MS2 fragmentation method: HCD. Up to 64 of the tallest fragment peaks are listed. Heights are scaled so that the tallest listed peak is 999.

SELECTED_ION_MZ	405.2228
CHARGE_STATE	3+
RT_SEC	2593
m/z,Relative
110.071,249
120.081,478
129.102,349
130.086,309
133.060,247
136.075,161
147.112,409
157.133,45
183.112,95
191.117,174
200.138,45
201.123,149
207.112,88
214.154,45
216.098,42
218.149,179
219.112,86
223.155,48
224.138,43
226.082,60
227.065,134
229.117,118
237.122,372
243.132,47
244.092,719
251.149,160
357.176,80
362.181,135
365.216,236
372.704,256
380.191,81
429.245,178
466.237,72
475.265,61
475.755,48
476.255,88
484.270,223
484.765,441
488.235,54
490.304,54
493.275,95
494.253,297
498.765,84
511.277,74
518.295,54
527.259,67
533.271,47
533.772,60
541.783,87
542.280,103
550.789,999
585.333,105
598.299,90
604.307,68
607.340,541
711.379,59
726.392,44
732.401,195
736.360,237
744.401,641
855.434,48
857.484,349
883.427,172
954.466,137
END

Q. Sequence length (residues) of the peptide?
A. The peptide is 10 residues long.

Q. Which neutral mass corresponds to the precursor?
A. Take the m/z, subtract 1.00728, multiply what remains by 3, and you get 1212.647 Da.

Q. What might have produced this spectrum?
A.
- IDQLHLEFAK | 99%

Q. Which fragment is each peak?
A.
mz,ion
550.789,y9^2
244.092,int DQ
744.401,y6
607.340,y5
120.081,F immonium
484.765,y8-17^2
147.112,y1
129.102,y1-18
857.484,y7
130.086,y1-17
372.704,y6^2
110.071,H immonium
365.216,y3
484.270,y8-18^2
218.149,y2
429.245,y7^2
191.117,int FA-28
251.149,int LH
201.123,a2
362.181,int HLE-18
229.117,b2
542.280,y9-17^2
493.275,y8^2
183.112,y3^2
541.783,y9-18^2
219.112,int FA
380.191,int HLE
357.176,b3
527.259,int HLEF
223.155,int LH-28
243.132,int LE
200.138,y2-18
726.392,y6-18
216.098,int DQ-28

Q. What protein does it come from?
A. Alpha-actinin-2 (ACTN2, P35609), residues 514 to 523.

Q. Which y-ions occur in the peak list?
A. y1, y2, y3, y5, y6, y7, y8 and y9.

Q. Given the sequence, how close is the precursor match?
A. Calculation gives m/z 405.2240, hence an error of -3.0 ppm.